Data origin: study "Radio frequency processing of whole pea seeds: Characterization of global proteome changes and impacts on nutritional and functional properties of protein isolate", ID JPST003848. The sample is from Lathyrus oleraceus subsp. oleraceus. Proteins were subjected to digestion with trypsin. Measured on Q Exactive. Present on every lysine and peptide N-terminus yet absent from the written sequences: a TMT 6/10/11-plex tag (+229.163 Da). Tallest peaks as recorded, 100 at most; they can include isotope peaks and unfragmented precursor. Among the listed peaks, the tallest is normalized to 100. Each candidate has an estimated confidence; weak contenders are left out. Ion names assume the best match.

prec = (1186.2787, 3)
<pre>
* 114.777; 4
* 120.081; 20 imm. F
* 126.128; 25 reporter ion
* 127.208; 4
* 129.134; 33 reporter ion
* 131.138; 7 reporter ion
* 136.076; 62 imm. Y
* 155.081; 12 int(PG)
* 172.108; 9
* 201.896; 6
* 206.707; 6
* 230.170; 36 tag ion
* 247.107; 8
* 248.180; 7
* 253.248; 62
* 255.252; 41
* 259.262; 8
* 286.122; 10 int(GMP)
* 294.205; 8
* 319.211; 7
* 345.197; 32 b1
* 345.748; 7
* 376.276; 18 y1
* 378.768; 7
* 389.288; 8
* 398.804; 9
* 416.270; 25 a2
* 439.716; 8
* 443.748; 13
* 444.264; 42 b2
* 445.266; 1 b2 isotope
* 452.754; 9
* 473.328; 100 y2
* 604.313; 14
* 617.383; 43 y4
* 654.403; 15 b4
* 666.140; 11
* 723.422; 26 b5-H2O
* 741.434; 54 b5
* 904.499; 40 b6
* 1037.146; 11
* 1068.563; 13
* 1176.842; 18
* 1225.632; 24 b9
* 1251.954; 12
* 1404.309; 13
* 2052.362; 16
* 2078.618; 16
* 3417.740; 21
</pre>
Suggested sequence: DVPLSYYTGILGMPGMTAYTGFFEVGSPK [0.90]
Modifications: only the fixed ones | Precursor mass error: +1.9 ppm | Matched intensity: 62% | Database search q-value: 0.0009 | Protein: Enoyl reductase (ER) domain-containing protein (KIW84_046204, A0A9D4XML2) | Position in protein: 125-153